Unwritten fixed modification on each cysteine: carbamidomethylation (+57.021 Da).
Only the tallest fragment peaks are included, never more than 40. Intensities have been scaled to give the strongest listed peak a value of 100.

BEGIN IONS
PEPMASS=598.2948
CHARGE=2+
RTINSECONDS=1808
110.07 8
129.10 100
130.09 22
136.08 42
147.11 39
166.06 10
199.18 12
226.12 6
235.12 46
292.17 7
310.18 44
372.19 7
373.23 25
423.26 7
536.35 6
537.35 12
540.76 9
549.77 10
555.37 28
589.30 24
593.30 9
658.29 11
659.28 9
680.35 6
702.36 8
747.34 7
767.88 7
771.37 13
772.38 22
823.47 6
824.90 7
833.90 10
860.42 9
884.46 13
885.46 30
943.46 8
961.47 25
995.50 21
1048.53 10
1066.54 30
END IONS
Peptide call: PHTLSGDDPTR
ID confidence: 99%
Molecular formula: C49H78N16O19
Calculated monoisotopic mass: 1194.5629 Da
Error: +10.1 ppm
Neutral mass: 1194.575 Da
Peptide ends: one end was not made by the enzyme
Residues whose order the peaks leave open: S5-D8, P9-R11
Peak labels: 110.07 immonium H | 235.12 b2 | 373.23 y3 | 540.76 y10-H2O++ | 549.77 y10++ | 747.34 y7 | 860.42 y8 | 943.46 y9-H2O | 961.47 y9

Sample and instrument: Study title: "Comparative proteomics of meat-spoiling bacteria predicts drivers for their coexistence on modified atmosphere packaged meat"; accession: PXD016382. The sample: material: bacterial cells; medium: meat simulation medium; time: exponential growth phase. Protease used: trypsin. The mass spectrometer used was Q Exactive HF-X, with HCD as the fragmentation method.